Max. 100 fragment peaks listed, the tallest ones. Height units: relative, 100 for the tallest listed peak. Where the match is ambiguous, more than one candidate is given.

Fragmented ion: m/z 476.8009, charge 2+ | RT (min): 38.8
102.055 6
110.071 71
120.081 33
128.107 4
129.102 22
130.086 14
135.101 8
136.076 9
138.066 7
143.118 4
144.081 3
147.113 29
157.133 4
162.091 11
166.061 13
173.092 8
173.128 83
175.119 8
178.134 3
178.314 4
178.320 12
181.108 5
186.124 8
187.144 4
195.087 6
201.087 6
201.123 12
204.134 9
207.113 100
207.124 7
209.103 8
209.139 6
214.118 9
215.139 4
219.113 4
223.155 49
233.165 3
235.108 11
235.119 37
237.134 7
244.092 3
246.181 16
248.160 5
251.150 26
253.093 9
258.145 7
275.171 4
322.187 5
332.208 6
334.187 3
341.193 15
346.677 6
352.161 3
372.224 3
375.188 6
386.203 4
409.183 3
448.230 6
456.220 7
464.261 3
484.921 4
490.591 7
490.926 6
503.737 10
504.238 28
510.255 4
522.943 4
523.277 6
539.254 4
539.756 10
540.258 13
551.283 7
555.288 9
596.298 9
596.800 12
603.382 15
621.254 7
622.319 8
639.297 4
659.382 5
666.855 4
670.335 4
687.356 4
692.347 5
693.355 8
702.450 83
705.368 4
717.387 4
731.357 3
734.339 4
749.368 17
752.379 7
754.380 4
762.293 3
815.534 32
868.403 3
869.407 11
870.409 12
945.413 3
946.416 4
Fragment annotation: 175.119 [y1 +R], 603.382 [y5], 702.450 [y6 +V], 815.534 [y7 +I], 251.150 [b2 +HI], 372.224 [y3-17], 332.208 [b3-18], 223.155 [a2], 110.071 [Imm-H]
Best match: HIVTLLTR
Match probability: 95%
PTMs: none | Calculated monoisotopic mass: 951.5866 Da | Error: +0.7 ppm | Bond coverage: 4 of 7 | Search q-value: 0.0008 | Observed mass: 951.587 Da | Stretches of unproven order: T4-T7

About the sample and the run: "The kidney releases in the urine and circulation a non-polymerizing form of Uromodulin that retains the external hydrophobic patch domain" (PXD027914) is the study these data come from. Recorded for this sample: organism: Homo sapiens; method: Orbitrap Fusion Lumos, trypsin digest, EThcD. Peptides were generated by digestion with trypsin. Peptides were fragmented with HCD.